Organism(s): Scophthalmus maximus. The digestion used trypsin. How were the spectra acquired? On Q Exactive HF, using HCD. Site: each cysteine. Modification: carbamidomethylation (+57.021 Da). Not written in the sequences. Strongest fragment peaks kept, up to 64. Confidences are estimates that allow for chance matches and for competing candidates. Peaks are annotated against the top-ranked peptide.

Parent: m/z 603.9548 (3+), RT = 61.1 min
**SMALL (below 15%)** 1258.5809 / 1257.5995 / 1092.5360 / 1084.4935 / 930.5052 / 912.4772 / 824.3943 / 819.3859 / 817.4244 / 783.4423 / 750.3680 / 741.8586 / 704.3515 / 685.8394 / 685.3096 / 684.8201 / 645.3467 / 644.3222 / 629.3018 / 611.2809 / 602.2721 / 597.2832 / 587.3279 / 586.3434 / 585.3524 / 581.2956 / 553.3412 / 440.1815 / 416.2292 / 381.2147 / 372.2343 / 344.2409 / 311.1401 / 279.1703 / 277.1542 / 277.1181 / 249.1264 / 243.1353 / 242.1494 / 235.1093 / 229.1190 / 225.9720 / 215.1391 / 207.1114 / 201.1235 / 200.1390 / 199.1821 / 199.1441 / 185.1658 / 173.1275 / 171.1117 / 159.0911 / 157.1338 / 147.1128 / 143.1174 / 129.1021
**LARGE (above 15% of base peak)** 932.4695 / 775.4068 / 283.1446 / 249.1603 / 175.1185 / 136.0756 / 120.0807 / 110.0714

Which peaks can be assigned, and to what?
279.1703 → y2 +FL
416.2292 → y3 +H
775.4068 → y6 +PYV
912.4772 → y7 +H
1257.5995 → y10 +TDE
629.3018 → y10++
685.8394 → y11++ +I
750.3680 → y12++ +E
311.1401 → b2 +YF
440.1815 → b3 +E
283.1446 → a2
215.1391 → int IT
243.1353 → int EI
277.1181 → int FE
644.3222 → int PYVHF
110.0714 → H immonium
120.0807 → F immonium
136.0756 → Y immonium

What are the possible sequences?
YFEITDEHPYVHFL
ID confidence: 0.99
Lower-ranked matches: none found